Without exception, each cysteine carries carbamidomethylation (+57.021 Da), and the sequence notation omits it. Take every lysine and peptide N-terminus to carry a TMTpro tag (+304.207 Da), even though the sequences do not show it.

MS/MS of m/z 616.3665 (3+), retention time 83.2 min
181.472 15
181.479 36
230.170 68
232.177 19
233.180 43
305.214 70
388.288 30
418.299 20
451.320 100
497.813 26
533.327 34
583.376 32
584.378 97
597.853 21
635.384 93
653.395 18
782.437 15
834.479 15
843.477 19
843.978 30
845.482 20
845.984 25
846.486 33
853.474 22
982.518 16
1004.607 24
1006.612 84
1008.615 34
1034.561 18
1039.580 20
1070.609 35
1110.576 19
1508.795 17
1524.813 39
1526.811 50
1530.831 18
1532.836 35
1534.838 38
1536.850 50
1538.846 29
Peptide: KQEAEW(ox)K [0.90]
Mods: oxidation on W6 | Molecular formula: C65[13C]21H138N14[15N]6O23 | Error: +0.3 ppm | Backbone bonds with an ion: 6 of 6 | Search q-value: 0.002 | Order taken from the database: none
Interpreted peaks: 451.320 = y(1) +K, 653.395 = y(2) +W(ox), 782.437 = y(3) +E, 853.474 = y(4) +A, 982.518 = y(5) +E, 1110.576 = y(6) +Q, 497.813 = b(3)(2+) +KQE, 533.327 = b(4)(2+) +A, 597.853 = b(5)(2+) +E, 635.384 = y(2)-H2O, 305.214 = cleaved tag

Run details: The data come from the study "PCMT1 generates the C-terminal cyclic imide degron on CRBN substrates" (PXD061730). Species listed for the study: Homo sapiens and Mus musculus. The sample: run type: fraction series; material: hippocampus; tmt channels: wild type and Crbn knockout mice (4 each); fraction: 10. Digestion: trypsin. Spectra from Orbitrap Eclipse, fragmentation method HCD.